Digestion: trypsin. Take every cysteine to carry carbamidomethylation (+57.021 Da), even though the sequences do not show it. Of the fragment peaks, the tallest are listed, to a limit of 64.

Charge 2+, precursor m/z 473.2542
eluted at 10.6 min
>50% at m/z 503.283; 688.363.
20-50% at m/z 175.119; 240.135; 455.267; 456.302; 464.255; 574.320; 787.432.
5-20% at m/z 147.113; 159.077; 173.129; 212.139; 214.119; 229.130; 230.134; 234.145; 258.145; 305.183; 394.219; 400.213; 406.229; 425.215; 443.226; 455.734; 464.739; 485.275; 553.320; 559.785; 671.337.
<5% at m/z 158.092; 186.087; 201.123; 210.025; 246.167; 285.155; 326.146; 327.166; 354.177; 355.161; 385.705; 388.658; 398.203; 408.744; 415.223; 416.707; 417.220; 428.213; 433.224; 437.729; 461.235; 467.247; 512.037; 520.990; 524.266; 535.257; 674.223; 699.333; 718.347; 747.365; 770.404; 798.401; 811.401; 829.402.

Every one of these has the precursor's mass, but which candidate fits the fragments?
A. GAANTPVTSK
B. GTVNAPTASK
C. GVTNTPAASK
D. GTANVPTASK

Answer: B
Ion matches (b and y): 2 for A, 12 for B, 6 for C and 9 for D.

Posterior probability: 99%
Assigned peaks:
147.113  y(1)
158.092  NA-CO internal
159.077  b(2)
173.129  TV-CO internal
186.087  NA internal
201.123  TV internal
214.119  VN internal
234.145  y(2)
240.135  b(3)-H2O
258.145  b(3)
285.155  VNA internal
305.183  y(3)
354.177  b(4)-H2O
355.161  b(4)-NH3
385.705  y(8)-NH3 2+
394.219  y(8) 2+
406.229  y(4)
425.215  b(5)-H2O
443.226  b(5)
464.739  precursor-NH3 2+
485.275  y(5)-H2O
503.283  y(5)
574.320  y(6)
671.337  y(7)-NH3
688.363  y(7)
770.404  y(8)-NH3
787.432  y(8)